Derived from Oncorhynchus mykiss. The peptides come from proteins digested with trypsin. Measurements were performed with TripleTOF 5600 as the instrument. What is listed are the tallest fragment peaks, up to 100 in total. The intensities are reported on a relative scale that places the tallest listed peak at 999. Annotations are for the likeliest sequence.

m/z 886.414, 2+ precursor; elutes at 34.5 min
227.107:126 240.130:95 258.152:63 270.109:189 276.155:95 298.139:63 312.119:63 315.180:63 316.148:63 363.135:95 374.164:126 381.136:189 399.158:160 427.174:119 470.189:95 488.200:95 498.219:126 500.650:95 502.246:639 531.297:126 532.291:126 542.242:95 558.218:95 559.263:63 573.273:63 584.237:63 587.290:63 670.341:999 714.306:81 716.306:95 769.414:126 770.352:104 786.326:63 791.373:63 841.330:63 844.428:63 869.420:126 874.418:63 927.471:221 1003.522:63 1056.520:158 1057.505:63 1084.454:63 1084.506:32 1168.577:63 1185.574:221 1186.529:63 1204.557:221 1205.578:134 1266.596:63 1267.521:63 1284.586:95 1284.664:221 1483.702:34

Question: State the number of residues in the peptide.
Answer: The peptide has 17 residues.

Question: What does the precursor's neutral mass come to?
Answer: Mass (neutral) 1770.813 Da, computed as (m/z − 1.00728) × 2.

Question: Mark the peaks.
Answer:
- y2, 276.16
- y4, 502.25
- y6, 670.34
- y7, 769.41
- y9, 927.47
- y10, 1056.52
- y11, 1185.57
- b5, 488.20
- b7, 716.31
- y12-18, 1266.60
- y14-17, 1483.70
- b5-18, 470.19
- internal APE, 298.14
- internal SEV, 316.15

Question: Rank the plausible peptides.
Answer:
1. AEASEVEEGTVPAPEEK, probability 99%

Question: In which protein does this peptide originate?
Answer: Matrin 3-like 1.1 (LOC110504508, A0A8C7TCP8), residues 687 to 703 (not unique: other genes encoding it, 1).